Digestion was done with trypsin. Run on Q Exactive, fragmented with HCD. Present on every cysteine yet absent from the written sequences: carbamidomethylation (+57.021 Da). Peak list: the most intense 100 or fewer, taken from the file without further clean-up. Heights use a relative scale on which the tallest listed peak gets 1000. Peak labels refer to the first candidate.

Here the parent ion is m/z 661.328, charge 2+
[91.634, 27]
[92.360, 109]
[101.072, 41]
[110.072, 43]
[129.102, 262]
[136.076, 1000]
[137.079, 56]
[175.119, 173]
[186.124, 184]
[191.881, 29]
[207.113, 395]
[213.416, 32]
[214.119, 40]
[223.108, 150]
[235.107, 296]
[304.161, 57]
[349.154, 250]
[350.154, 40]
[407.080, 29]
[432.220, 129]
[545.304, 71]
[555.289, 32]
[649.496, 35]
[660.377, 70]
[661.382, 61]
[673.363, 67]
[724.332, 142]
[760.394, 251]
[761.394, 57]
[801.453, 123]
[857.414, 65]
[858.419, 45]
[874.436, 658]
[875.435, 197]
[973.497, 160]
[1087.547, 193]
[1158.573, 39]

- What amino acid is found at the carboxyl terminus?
  It is arginine (R).

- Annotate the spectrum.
  175.119,y1
304.161,y2
432.220,y3
545.304,y4
673.363,y5
760.394,y6
874.436,y7
973.497,y8
1087.547,y9
235.107,b2
349.154,b3
857.414,y7-NH3
207.113,a2
186.124,internal-NV-CO
214.119,internal-NV
101.072,immonium Q
136.076,immonium Y
137.079,immonium Y+i
350.154,b3+i
761.394,y6+i
858.419,y7-NH3+i
875.435,y7+i

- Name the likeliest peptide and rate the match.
  YANVNSQLQER
ID confidence: very high, 99%
Alternative assignments: n/a

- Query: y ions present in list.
  y1, y2, y3, y4, y5, y6, y7, y8 and y9.

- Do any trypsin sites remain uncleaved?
  No missed cleavages.

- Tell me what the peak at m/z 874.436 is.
  The annotation at m/z 874.436 is y7, which stands for the last 7 residues (NSQLQER), charge 1+.

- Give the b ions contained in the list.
  b2 and b3.